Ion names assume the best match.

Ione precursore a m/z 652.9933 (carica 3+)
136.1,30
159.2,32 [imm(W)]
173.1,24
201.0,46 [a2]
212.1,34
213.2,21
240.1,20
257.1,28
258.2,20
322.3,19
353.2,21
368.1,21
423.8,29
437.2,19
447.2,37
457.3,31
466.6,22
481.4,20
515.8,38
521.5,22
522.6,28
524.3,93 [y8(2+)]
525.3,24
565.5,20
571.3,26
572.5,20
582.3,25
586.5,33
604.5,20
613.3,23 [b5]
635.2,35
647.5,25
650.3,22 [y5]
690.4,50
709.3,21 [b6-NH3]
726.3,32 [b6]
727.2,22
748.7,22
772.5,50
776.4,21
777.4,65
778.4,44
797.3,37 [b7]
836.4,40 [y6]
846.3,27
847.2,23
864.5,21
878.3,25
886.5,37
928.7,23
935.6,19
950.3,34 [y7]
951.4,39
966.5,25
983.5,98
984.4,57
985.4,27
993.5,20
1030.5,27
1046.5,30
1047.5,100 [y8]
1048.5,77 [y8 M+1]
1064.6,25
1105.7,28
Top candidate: DIQQQLAIPNWEQAM(+15.99)R
Assignment confidence: 0.99
Also possible: none found
Molecular formula: C84H133N25O27S
Precursor mass error: +2.9 ppm
Share of listed intensity explained: 27%
Cleavages seen: 7 of 15
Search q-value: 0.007
Measured neutral mass: 1955.958 Da

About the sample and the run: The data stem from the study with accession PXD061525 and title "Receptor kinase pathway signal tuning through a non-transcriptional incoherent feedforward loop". The sample material stems from Arabidopsis thaliana. The study asks how CLE45 peptide signalling through the receptor kinase BAM3 regulates its downstream effector MAKR5 in Arabidopsis vascular development. MAKR5-GFP was immunoprecipitated from wild-type or bam3-2 backgrounds after mock or CLE45 treatment in three experiments (roots, seedlings, VISUAL-assay cotyledons). Interactors and MAKR5 phosphorylation were analysed by LC-MS/MS. Recorded for this sample: treatment: CLE45 peptide; material: roots; dose: 20 nM; time: 3 h treatment; extract: anti-GFP immunoprecipitate, gel lane 15-250 kDa. The protease used was trypsin. These spectra were measured on Orbitrap Fusion. Expect fragment mass errors of up to 0.5 m/z.